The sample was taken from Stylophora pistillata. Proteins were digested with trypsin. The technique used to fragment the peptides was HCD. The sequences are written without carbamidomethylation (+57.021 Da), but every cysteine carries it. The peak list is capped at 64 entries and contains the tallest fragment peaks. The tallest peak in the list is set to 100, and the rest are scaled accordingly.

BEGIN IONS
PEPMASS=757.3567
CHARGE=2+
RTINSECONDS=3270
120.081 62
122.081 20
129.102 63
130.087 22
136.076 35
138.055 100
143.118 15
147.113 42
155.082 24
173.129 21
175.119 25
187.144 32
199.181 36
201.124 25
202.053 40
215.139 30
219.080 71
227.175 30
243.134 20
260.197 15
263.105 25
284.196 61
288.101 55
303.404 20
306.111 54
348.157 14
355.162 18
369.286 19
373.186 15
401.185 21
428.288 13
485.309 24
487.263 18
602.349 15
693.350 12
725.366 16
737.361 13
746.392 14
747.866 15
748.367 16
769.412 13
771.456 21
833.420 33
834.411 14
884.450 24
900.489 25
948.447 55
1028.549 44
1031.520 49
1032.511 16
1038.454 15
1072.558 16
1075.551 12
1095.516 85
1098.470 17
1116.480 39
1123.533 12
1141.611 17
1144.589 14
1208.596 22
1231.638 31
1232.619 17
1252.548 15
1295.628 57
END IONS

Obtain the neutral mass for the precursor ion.
1512.699 Da. Working: subtract the proton mass 1.00728 from the m/z, then multiply by 2.

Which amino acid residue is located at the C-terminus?
It is lysine (K).

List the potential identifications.
AM[Oxidation]SLFDSNM[Oxidation]GPALK [firm, 99%]

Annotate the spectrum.
147.113 = y1+, 260.197 = y2+, 428.288 = y4+, 485.309 = y5+, 746.392 = y7+, 833.420 = y8+, 948.447 = y9+, 1095.516 = y10+, 1208.596 = y11+, 1295.628 = y12+, 219.080 = b2+, 306.111 = b3+, 129.102 = y1-H2O+, 130.087 = y1-NH3+, 884.450 = y9-CH4SO+, 1031.520 = y10-CH4SO+, 1231.638 = y12-CH4SO+, 155.082 = b2-CH4SO+, 288.101 = b3-H2O+, 401.185 = b4-H2O+, 348.157 = int M[Oxidation]SL, 120.081 = imm. F